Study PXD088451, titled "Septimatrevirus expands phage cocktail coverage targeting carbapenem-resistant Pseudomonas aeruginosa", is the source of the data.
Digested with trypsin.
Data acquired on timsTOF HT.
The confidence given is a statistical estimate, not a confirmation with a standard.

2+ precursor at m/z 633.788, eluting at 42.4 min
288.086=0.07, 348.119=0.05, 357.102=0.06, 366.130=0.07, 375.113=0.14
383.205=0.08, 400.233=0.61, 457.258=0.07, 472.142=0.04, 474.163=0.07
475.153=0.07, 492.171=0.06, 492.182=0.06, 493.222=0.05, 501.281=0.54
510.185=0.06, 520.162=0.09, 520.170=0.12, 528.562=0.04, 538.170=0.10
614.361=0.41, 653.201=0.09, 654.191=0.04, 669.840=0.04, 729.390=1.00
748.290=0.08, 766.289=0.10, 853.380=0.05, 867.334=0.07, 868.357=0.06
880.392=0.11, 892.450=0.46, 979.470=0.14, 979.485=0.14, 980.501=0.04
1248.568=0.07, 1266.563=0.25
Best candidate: DGDSYDLTPAGR, 99%
Modified residues: none
Calculated mass: 1265.5524 Da
Intensity explained: 80%
Neutral mass: 1265.561 Da
Residues whose order the peaks leave open: D1-D3, P9-R12
Matched peaks: 400.233 = y4; 501.281 = y5; 614.361 = y6; 729.390 = y7; 892.450 = y8; 979.485 = y9; 288.086 = b3; 375.113 = b4; 538.170 = b5; 653.201 = b6; 766.289 = b7; 867.334 = b8; 383.205 = y4-NH3; 357.102 = b4-H2O; 520.170 = b5-H2O; 748.290 = b7-H2O; 510.185 = a5; 1266.563 = prec; 348.119 = internal DSY-H2O; 366.130 = internal DSY